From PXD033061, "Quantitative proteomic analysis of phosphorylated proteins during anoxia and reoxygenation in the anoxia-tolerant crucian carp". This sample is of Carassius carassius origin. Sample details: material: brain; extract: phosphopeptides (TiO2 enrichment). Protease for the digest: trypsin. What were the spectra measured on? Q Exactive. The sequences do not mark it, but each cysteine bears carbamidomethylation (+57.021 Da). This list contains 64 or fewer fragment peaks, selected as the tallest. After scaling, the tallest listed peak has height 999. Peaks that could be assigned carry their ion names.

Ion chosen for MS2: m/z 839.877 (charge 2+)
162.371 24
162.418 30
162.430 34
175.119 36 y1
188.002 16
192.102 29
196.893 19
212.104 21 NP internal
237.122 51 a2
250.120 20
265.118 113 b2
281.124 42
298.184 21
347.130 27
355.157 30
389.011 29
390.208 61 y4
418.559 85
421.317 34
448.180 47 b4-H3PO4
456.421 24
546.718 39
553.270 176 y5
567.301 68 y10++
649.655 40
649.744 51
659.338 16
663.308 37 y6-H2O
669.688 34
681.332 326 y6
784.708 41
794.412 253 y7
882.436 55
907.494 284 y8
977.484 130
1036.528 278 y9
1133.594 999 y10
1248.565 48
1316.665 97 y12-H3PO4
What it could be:
1) YTS[+79.9663]NPELLQYSAGR: 0.98
Mods: phosphorylation on S3
Monoisotopic mass: 1677.7400 Da
Explained intensity: 76%
Protein: LOW QUALITY PROTEIN: protein bassoon (bsnb, A0A6P6QFA5)
Residues: 1870-1883
Order not fixed by the main ion series: Y1-T2, S3-N4, S11-G13